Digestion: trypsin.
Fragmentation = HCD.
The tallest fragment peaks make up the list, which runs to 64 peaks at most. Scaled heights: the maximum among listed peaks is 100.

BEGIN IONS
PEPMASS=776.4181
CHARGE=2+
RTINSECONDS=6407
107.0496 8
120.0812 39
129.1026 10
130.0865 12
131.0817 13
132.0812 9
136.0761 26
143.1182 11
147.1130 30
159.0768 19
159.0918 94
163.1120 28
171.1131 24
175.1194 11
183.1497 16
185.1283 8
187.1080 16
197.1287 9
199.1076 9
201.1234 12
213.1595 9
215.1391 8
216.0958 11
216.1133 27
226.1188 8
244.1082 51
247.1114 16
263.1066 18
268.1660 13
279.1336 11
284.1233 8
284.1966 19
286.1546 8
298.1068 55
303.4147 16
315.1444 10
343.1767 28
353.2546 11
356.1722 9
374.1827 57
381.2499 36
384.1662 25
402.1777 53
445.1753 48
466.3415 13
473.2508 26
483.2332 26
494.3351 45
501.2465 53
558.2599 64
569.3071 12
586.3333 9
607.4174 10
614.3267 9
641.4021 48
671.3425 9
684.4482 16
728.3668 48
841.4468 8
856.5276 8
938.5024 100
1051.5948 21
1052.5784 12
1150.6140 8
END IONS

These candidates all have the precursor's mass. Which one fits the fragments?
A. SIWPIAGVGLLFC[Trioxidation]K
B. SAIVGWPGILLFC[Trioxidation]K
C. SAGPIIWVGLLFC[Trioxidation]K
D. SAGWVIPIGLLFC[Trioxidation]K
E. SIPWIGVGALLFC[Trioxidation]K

D; SAGWVIPIGLLFC[Trioxidation]K. The matched b and y ions number 7 for A, 9 for B, 8 for C, 14 for D and 6 for E.

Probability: 0.90
Ions assigned: 120.0812 -> imm F, 129.1026 -> y1-H2O, 130.0865 -> y1-NH3, 131.0817 -> a2, 143.1182 -> int(IG-CO), 147.1130 -> y1, 159.0768 -> b2, 159.0918 -> imm W, 171.1131 -> int(IG), 213.1595 -> int(VI), 216.0958 -> b3, 216.1133 -> int(GW-CO), 244.1082 -> int(GW), 268.1660 -> int(PIG), 284.1966 -> int(IGL), 286.1546 -> int(WV), 298.1068 -> y2, 315.1444 -> int(AGW), 343.1767 -> int(GWV), 374.1827 -> a4, 381.2499 -> int(IPIG), 384.1662 -> b4-H2O, 402.1777 -> b4, 445.1753 -> y3, 473.2508 -> a5, 483.2332 -> b5-H2O, 494.3351 -> int(PIGLL), 501.2465 -> b5, 558.2599 -> y4, 586.3333 -> a6, 614.3267 -> b6, 641.4021 -> int(PIGLLF), 671.3425 -> y5, 728.3668 -> y6, 841.4468 -> y7, 938.5024 -> y8, 1051.5948 -> y9